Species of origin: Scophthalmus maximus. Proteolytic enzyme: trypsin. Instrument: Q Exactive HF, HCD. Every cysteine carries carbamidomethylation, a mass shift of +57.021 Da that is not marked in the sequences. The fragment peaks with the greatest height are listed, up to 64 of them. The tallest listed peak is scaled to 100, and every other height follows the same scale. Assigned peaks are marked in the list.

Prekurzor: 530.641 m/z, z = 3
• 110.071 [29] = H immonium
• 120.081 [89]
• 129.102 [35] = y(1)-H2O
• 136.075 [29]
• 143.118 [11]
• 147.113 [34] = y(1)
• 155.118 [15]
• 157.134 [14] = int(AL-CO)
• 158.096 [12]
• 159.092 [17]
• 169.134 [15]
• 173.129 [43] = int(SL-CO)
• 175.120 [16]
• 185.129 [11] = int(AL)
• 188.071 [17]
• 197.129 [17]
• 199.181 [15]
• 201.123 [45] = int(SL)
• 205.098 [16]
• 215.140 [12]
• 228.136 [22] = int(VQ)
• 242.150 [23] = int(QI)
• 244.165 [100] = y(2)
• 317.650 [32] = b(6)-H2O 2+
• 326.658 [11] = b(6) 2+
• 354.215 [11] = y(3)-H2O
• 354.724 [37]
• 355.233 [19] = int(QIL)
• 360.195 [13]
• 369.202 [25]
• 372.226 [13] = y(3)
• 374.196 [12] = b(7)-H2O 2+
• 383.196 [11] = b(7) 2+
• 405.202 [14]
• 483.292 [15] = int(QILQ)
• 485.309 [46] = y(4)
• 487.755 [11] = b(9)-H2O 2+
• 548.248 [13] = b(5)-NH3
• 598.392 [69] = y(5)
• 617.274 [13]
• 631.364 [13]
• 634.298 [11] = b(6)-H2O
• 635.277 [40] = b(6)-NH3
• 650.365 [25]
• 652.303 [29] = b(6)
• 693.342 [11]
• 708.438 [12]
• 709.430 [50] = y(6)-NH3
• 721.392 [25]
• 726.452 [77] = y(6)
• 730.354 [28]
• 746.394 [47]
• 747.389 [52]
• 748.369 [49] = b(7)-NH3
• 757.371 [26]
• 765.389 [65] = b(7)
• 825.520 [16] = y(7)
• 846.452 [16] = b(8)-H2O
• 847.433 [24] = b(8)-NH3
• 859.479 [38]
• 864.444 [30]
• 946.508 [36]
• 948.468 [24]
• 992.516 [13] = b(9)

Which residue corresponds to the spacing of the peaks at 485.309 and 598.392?
A gap of 113.083 fits leucine or isoleucine (L/I), residue mass 113.084.

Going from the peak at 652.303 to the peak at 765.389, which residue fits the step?
The gap equals 113.086 and corresponds to leucine or isoleucine (L/I), which has a residue mass of 113.084.

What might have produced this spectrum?
QALHDSLVQILQPK
Probability correct: 0.99

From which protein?
SRP receptor subunit alpha (srpra, A0A8D3CAH4), residues 426 to 439 (not unique: other genes encoding it, 2).

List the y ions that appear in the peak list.
y1, y2, y3, y4, y5, y6 and y7.

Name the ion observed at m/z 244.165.
m/z 244.165 represents y(2), namely the last 2 residues (PK), charge 1+.

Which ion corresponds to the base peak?
m/z 244.165, ion y(2), the last 2 residues (PK), charge 1+.